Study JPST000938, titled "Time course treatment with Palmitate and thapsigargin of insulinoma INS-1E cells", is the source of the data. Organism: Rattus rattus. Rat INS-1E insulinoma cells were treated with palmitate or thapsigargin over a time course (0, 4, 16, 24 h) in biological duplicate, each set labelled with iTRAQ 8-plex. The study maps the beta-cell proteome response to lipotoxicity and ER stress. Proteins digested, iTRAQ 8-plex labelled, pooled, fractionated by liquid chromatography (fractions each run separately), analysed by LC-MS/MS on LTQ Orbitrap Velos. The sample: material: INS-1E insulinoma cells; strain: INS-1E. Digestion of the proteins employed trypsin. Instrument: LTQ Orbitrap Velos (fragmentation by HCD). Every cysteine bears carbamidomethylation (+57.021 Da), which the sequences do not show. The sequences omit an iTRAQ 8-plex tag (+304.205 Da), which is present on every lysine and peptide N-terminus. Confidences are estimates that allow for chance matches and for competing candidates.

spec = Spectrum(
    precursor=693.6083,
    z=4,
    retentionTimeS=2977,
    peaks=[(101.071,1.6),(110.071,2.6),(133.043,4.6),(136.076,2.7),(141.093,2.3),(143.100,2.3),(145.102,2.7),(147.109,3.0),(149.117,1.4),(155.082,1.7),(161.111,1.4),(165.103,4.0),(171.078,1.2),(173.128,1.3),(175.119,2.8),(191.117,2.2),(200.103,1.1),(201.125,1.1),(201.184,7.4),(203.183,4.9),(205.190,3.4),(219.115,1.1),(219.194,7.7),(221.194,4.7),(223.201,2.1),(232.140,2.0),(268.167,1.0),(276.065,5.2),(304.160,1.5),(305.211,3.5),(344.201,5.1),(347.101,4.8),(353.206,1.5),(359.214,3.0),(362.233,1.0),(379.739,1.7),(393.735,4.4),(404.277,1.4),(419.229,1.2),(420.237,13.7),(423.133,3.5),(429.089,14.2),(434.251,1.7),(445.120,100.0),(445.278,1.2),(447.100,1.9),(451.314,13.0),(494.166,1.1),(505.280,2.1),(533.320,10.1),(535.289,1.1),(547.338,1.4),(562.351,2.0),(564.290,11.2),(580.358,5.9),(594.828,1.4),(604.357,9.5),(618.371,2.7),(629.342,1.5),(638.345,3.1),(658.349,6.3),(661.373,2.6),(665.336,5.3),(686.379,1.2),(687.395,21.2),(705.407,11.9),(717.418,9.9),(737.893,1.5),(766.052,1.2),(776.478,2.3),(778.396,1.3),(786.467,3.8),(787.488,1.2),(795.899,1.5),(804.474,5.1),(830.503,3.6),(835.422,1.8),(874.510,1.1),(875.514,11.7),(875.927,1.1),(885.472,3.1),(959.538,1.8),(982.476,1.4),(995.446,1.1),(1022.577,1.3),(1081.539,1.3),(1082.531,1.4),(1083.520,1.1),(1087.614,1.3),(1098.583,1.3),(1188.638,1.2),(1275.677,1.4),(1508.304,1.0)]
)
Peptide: DLATVAFCDAQSTQEIHEK
Match probability: 99%
Molecular formula: C105[13C]14H191N31[15N]2O40S | Calculated monoisotopic mass: 2770.4057 Da | Precursor mass error: -0.6 ppm | Explained intensity: 39% | Bonds covered: 16 of 18 | Order taken from the database: C8-D9, A10-Q11
Peaks accounted for: 101.071 is Q immonium | 110.071 is H immonium | 133.043 is C(cam) immonium | 305.211 is intact tag | 347.101 is int. CDA | 359.214 is y3^2 | 419.229 is int. TVAF | 420.237 is b1 | 423.133 is int. FCD | 451.314 is y1 | 494.166 is int. AFCD | 533.320 is b2 | 535.289 is y6-H2O^2 | 562.351 is y2-H2O | 580.358 is y2 | 594.828 is y7^2 | 604.357 is b3 | 629.342 is y8-H2O^2 | 638.345 is y8^2 | 687.395 is b4-H2O | 705.407 is b4 | 717.418 is y3 | 737.893 is y10^2 | 776.478 is a5 | 786.467 is b5-H2O | 804.474 is b5 | 830.503 is y4 | 875.514 is b6 | 959.538 is y5 | 1022.577 is b7 | 1087.614 is y6 | 1188.638 is y7 | 1275.677 is y8